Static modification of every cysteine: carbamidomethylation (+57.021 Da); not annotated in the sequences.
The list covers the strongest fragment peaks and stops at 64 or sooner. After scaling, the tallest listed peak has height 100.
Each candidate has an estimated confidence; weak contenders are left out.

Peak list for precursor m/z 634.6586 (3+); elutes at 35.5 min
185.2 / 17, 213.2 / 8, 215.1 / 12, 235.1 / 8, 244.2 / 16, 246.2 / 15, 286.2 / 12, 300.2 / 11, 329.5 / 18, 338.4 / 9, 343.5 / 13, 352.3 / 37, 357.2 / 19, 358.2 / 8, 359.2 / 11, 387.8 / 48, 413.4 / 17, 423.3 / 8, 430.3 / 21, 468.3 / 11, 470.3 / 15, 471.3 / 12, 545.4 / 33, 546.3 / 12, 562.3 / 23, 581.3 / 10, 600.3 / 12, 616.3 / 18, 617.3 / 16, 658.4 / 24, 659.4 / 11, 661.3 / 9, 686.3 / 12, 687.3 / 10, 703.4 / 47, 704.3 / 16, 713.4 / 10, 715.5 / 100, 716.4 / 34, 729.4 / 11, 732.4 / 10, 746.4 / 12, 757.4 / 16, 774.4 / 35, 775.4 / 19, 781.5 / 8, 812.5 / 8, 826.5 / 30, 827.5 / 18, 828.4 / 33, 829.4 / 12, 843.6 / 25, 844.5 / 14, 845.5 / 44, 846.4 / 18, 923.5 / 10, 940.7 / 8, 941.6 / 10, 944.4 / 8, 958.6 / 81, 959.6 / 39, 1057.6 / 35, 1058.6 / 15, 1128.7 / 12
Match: IVDM(ox)NNAAVDQGIDALVK
Posterior probability: 0.99
Mods: oxidation on M4 | Explained intensity: 71% | Bonds covered: 12 of 17 | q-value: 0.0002 | Precursor neutral mass: 1900.954 Da | Residues the ladder does not order: I1-V2, D3-N6, V17-K18
Fragment annotation:
185.2 / 17 a2, 213.2 / 8 b2, 215.1 / 12 unknown, 235.1 / 8 unknown, 244.2 / 16 unknown, 246.2 / 15 y2, 286.2 / 12 unknown, 300.2 / 11 a3, 329.5 / 18 unknown, 338.4 / 9 unknown, 343.5 / 13 unknown, 352.3 / 37 b6++, 357.2 / 19 unknown, 358.2 / 8 unknown, 359.2 / 11 y3, 387.8 / 48 b7++, 413.4 / 17 unknown, 423.3 / 8 unknown, 430.3 / 21 y4, 468.3 / 11 unknown, 470.3 / 15 unknown, 471.3 / 12 unknown, 545.4 / 33 y5, 546.3 / 12 y5 M+1, 562.3 / 23 unknown, 581.3 / 10 unknown, 600.3 / 12 y12++, 616.3 / 18 unknown, 617.3 / 16 unknown, 658.4 / 24 y6, 659.4 / 11 y6 M+1, 661.3 / 9 unknown, 686.3 / 12 b6-NH3, 687.3 / 10 unknown, 703.4 / 47 b6, 704.3 / 16 b6 M+1, 713.4 / 10 unknown, 715.5 / 100 y7, 716.4 / 34 y7 M+1, 729.4 / 11 unknown, 732.4 / 10 unknown, 746.4 / 12 a7, 757.4 / 16 b7-NH3, 774.4 / 35 b7, 775.4 / 19 b7 M+1, 781.5 / 8 unknown, 812.5 / 8 unknown, 826.5 / 30 y8-NH3, 827.5 / 18 y8-NH3 M+1, 828.4 / 33 b8-NH3 or b16++, 829.4 / 12 unknown, 843.6 / 25 y8, 844.5 / 14 y8 M+1, 845.5 / 44 b8 or y16++, 846.4 / 18 unknown, 923.5 / 10 unknown, 940.7 / 8 unknown, 941.6 / 10 unknown, 944.4 / 8 b9, 958.6 / 81 y9, 959.6 / 39 y9 M+1, 1057.6 / 35 y10, 1058.6 / 15 y10 M+1, 1128.7 / 12 y11

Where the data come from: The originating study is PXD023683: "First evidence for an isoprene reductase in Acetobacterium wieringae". Sample details: organism: enrichment culture (Acetobacterium wieringae and Comamonas sp.); material: cells; medium: H2/bicarbonate minimal medium; treatment: isoprene; time: 10 days. Proteolytic enzyme: trypsin. Acquired on Orbitrap Fusion Lumos with HCD. Fragments were measured at unit resolution, so match them within 0.5 m/z.